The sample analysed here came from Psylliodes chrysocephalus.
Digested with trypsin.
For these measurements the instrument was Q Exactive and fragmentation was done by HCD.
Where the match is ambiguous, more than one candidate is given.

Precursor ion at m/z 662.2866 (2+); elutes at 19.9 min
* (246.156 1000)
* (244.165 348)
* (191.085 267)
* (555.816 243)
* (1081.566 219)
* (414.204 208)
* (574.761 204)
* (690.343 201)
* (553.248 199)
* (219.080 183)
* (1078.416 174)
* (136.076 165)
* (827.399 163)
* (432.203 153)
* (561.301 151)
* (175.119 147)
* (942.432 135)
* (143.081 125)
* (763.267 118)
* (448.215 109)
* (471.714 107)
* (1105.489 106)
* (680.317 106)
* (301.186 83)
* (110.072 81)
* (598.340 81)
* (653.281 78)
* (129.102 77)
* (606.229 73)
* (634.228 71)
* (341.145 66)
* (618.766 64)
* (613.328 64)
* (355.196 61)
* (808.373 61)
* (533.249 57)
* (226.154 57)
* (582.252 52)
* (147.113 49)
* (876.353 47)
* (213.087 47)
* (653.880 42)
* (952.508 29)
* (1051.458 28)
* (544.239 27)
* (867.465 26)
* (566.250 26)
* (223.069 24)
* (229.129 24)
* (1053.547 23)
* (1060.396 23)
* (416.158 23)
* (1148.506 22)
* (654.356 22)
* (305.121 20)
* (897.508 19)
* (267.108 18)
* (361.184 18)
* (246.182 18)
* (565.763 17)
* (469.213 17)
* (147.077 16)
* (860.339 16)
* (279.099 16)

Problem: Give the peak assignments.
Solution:
175.119 → y(1)
246.156 → y(2)
361.184 → y(3)
448.215 → y(4)
561.301 → y(5)
690.343 → y(6)
827.399 → y(7)
414.204 → y(7) 2+
942.432 → y(8)
471.714 → y(8) 2+
1105.489 → y(9)
553.248 → y(9) 2+
618.766 → y(10) 2+
219.080 → b(2)
634.228 → b(5)
763.267 → b(6)
876.353 → b(7)
1078.416 → b(9)
229.129 → y(2)-NH3
544.239 → y(9)-H2O 2+
1060.396 → b(9)-H2O
191.085 → a(2)
606.229 → a(5)
653.281 → prec-H2O 2+
267.108 → int. HE
279.099 → int. YD
416.158 → int. YDH
110.072 → immonium H
136.076 → immonium Y

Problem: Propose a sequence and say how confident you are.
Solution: {"SMYDHELSDAR": 0.99}
Probable second peptide in the scan: SSPDQQFTPC[Carbamidomethyl]R (2+, m/z 661.79): y(3) 432.203, y(4) 533.249, y(5) 680.317, y(6) 808.373, y(8) 1051.458, y(9) 1148.506